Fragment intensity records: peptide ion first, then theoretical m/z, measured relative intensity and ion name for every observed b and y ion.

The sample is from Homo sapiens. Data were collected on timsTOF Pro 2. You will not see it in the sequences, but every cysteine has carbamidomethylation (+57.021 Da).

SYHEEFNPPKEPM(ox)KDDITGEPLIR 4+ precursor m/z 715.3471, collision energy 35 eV
388.162	47	b3
401.287	45	y3
498.340	97	y4
517.204	22	b4
627.382	47	y5
628.846	67	y11++
646.247	78	b5
679.804	45	b11++
684.404	77	y6
728.331	27	b12++
750.890	47	y13++
785.452	100	y7
793.315	24	b6
801.848	43	b13++
815.411	45	y14++
879.459	32	y15++
898.536	31	y8
907.358	39	b7
927.985	34	y16++
976.512	38	y17++
1004.411	31	b8
1128.589	12	y10

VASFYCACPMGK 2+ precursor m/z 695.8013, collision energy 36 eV
204.134	9	y2
258.145	19	b3
335.175	32	y3
405.213	13	b4
432.228	100	y4
568.277	28	b5
592.258	57	y5
663.295	75	y6
728.307	17	b6
799.344	14	b7
823.326	67	y7
959.375	16	b8
986.389	71	y8
1133.458	9	y9
1220.490	27	y10
1244.490	13	b11
1291.527	13	y11

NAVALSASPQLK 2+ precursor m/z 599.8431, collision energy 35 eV
356.193	43	b4
388.255	23	y3
485.308	48	y4
572.340	43	y5
643.377	54	y6
714.378	32	b8
730.409	100	y7
843.493	67	y8
914.531	39	y9
1013.599	46	y10

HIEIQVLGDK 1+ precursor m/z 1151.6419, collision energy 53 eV
251.150	35	b2
493.277	100	b4
531.314	25	y5
621.336	29	b5
659.372	32	y6
720.404	69	b6
772.456	53	y7
833.488	32	b7
890.509	17	b8
901.499	72	y8
1005.536	42	b9
1014.583	15	y9

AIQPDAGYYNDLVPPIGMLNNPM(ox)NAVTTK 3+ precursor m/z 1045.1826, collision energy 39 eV
313.187	61	b3
349.208	34	y3
439.226	52	y8++
448.277	18	y4
519.314	4	y5
609.811	58	y11++
633.357	49	y6
857.437	100	y16++
877.445	21	y8
906.971	89	y17++
979.452	30	b9
991.488	34	y9
1105.531	40	y10
1269.622	37	y23++
1420.674	30	b13